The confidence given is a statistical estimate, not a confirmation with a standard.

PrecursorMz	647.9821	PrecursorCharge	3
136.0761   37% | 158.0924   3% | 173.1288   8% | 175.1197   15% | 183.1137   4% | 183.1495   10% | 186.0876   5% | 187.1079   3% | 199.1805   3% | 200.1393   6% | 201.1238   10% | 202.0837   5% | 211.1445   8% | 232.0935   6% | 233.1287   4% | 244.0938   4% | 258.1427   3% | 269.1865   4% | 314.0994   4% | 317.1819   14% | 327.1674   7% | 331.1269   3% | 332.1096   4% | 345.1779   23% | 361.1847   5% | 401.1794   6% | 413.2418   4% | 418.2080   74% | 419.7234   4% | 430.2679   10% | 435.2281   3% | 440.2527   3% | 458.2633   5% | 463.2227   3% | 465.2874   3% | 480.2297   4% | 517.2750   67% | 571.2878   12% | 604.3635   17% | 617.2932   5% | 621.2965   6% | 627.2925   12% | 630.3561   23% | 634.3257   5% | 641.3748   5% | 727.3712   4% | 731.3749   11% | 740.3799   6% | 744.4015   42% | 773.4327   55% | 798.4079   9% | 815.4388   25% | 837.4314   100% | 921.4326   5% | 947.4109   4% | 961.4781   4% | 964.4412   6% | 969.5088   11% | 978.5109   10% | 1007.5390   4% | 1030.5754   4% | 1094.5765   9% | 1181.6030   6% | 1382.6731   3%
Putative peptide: LSDFK[Carbamyl]SNEYANLVGGER, probable, 90%
Chemical formula: C83H128N24O30; Precursor error: +0.8 ppm; Share of listed intensity explained: 49%; Backbone bonds with an ion: 11 of 16; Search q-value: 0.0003; Observed mass: 1940.924 Da; Order not shown by the fragments: L1-S2, D3-F4, S6-E8, G15-E16
Annotated peaks: immonium Y = 136.0761; y1-17 = 158.0924; a2 = 173.1288; y1 = 175.1197; b2-18 = 183.1137; int AN = 186.0876; b2 = 201.1238; int SN = 202.0837; int NE = 244.0938; int SNE = 331.1269; y3 = 361.1847; y4-17 = 401.1794; y4 = 418.2080; a4 = 435.2281; b4 = 463.2227; y5 = 517.2750; b5-17 = 617.2932; y6 = 630.3561; b5 = 634.3257; y7-17 = 727.3712; y7 = 744.4015; y8-17 = 798.4079; y8 = 815.4388; b8-17 = 947.4109; y9-17 = 961.4781; b8 = 964.4412; y9 = 978.5109

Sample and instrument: Sample: Enterobacter cloacae. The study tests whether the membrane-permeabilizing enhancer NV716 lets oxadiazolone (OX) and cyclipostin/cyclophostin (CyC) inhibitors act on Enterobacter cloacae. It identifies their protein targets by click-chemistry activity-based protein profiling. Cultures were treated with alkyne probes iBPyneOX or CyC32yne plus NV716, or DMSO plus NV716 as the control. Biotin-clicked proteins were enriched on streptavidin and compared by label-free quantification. Recorded for this sample: strain: ATCC 23355; material: cell lysate; extract: streptavidin enrichment of click-labelled proteins. Enzyme: trypsin. The spectra were recorded on Q Exactive Plus. Fragment m/z values are singly charged equivalents where a charge could be assigned, and as recorded otherwise.